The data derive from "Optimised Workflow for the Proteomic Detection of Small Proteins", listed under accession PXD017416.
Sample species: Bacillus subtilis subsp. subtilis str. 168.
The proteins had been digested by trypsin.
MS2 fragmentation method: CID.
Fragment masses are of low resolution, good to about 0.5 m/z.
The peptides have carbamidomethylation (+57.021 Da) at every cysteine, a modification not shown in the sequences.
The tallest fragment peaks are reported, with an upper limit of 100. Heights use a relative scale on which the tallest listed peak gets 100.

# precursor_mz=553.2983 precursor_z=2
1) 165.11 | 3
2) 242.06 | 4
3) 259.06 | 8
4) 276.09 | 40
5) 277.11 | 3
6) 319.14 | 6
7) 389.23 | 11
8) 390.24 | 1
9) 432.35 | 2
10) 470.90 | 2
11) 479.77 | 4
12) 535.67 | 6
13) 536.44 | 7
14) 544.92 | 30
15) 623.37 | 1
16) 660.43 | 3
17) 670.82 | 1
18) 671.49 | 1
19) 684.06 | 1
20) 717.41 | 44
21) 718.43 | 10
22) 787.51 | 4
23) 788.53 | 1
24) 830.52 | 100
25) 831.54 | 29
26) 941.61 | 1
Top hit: FQLGDLIGDK [firm]
Modified residues: none; Elemental formula: C50H80N12O16; Error: +0.5 ppm; Protein: Small ribosomal subunit protein bS1 homolog (ypfD, P38494); Organism: Bacillus subtilis; Peptide ends: one end was not made by the enzyme
Annotation: b2-NH3 at 259.06, b2 at 276.09, y3 at 319.14, b3 at 389.23, b3 13C at 390.24, y4 at 432.35, y9-H2O^2+ at 470.90, y9^2+ at 479.77, y6 at 660.43, y7 at 717.41, y7 13C at 718.43, b7 at 787.51, b7 13C at 788.53, y8 at 830.52, y8 13C at 831.54